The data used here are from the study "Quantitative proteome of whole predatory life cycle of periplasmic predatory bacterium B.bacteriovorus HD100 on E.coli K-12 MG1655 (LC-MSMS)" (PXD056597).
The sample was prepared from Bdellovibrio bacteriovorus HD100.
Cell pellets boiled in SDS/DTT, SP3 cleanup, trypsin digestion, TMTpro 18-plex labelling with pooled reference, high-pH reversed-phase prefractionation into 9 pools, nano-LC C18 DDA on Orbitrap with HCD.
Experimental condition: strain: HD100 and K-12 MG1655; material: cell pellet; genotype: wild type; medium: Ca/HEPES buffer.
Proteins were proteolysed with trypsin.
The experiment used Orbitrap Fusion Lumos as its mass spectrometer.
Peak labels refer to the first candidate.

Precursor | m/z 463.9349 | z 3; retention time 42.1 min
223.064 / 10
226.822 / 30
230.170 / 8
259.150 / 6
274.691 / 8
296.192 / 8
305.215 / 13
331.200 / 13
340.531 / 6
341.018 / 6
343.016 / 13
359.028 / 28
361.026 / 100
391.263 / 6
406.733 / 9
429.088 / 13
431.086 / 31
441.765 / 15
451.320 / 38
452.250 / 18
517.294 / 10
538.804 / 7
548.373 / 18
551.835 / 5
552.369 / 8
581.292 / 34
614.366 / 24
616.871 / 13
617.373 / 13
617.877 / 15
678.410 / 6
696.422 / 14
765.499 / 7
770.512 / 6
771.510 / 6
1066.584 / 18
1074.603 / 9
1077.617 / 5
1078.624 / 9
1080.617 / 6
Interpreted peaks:
y1 451.32
y2 552.37
y4 696.42
b1 452.25
b2 581.29
y3-H2O++ 296.19
y4-H2O 678.41
b2-CH4SO 517.29
intact tag 305.22
Suggested sequence: [TMTpro]-M[Oxidation]ELSGTK[TMTpro] (0.99)
Modified residues: a TMTpro tag on the N-terminus, oxidation on M1 and a TMTpro tag on K7 | Chemical formula: C47[13C]14H106N10[15N]4O19S | Theoretical neutral mass: 1388.7830 Da | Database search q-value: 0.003 | Source protein: Large ribosomal subunit protein uL13 (rplM, Q6MQH5) | Residues: 62-68 | Species: Bdellovibrio bacteriovorus | Observed mass: 1388.783 Da